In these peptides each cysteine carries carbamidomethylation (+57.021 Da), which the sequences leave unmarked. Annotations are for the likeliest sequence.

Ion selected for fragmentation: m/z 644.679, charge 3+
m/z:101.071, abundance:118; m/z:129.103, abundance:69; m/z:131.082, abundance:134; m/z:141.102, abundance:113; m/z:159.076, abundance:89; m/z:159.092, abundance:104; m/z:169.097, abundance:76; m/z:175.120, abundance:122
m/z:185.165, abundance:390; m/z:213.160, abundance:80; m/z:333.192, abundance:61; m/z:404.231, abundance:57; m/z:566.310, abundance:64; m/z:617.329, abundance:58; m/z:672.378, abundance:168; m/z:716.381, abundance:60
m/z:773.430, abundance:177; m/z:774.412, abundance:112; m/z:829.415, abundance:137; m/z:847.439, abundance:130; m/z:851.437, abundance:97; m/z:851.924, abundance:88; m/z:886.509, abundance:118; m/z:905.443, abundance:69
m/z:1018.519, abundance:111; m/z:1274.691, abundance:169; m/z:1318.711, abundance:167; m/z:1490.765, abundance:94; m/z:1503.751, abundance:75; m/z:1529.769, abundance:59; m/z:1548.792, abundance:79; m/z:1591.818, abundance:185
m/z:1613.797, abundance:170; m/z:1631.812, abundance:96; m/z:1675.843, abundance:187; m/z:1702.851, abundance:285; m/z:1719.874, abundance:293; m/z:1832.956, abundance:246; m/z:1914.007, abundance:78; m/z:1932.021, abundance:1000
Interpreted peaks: 175.120: y1 +R; 672.378: y7; 773.430: y8 +T; 886.509: y9 +L; 1490.765: y15; 1591.818: y16 +T; 1719.874: y17 +Q; 1832.956: y18 +I; 213.160: b2 +VI; 1702.851: y17-NH3; 851.437: y17-H2O++; 851.924: y17-NH3++; 185.165: a2; 1932.021: precursor; 101.071: immonium Q
Match: VIQTGDAPLILTGAAALNR and a calcium ion in place of two protons (+37.947 Da), position not fixed by the fragments, 0.40
Observed mass: 1931.015 Da

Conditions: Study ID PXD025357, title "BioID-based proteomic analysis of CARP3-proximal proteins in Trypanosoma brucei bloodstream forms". Biological source: Trypanosoma brucei. The protease here was trypsin. Acquisition was done on Q Exactive. Fragment m/z values are singly charged equivalents where a charge could be assigned, and as recorded otherwise.